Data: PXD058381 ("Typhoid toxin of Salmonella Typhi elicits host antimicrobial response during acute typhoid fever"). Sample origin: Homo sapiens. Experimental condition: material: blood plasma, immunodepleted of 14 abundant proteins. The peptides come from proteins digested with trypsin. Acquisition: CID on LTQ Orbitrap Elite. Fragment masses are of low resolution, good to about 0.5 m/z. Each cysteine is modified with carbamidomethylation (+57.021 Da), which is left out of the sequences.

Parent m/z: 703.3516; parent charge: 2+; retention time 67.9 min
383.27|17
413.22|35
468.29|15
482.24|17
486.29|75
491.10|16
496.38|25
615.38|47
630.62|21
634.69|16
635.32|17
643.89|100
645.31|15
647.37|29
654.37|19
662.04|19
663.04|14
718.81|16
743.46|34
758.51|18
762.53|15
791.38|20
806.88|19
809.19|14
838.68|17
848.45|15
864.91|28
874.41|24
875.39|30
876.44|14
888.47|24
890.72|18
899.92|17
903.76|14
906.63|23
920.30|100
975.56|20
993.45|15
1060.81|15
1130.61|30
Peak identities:
486.29 → y4
615.38 → y5 +E
743.46 → y6 +Q
906.63 → y7 +Y
993.45 → y8 +S
413.22 → b4
791.38 → b7 +SYQ
920.30 → b8 +E
1130.61 → b10 +PL
643.89 → b11++ +R
468.29 → y4-H2O
888.47 → y7-H2O
975.56 → y8-H2O
482.24 → b5-H2O
645.31 → b6-H2O
Top candidate: (pyro)-QSTLSYQEPLRT, high
Modifications: cyclisation to pyroglutamate on the N-terminus
Calculated mass: 1404.6885 Da
Precursor mass error: +0.1 ppm
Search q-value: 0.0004
Neutral mass: 1404.689 Da
Order not shown by the fragments: Q1-L4, P9-L10